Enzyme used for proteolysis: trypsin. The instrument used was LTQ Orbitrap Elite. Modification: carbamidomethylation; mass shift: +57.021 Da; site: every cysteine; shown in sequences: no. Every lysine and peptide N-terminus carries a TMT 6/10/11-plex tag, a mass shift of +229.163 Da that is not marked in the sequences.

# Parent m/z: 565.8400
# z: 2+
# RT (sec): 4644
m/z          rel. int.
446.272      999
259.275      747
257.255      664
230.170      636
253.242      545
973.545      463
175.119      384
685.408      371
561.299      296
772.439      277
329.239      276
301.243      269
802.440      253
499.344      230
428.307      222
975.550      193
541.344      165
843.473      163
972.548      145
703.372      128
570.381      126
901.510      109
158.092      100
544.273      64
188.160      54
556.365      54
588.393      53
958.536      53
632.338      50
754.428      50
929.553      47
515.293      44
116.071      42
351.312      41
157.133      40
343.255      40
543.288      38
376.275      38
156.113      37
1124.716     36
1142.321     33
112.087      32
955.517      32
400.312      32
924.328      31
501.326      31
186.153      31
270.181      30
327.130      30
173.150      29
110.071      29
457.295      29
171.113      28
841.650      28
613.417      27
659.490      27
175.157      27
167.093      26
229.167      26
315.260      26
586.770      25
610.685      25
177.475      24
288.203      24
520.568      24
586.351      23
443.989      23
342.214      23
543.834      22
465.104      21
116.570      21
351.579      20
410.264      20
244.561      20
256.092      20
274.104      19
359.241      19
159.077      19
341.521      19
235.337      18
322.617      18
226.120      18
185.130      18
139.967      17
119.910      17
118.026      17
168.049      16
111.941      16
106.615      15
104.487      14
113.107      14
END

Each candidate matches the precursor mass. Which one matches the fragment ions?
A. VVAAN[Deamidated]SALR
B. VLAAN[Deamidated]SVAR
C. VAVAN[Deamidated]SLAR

Answer: A
Matching b and y ions: 15 for A, 3 for B and 11 for C.

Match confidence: firm, 99%
Ions assigned:
112.087  imm. R-NH3
157.133  internal-AL-CO
158.092  y1-NH3
159.077  internal-SA
171.113  internal-VA
175.119  y1
185.130  internal-AL
230.170  intact tag
256.092  internal-AN[Deamidated]S-H2O
274.104  internal-AN[Deamidated]S
288.203  y2
301.243  a1
329.239  b1
342.214  y3-NH3
359.241  y3
400.312  a2
428.307  b2
446.272  y4
499.344  b3
543.288  y5-H2O
544.273  y5-NH3
561.299  y5
570.381  b4
632.338  y6
685.408  b5
703.372  y7
754.428  b6-H2O
772.439  b6
802.440  y8
843.473  b7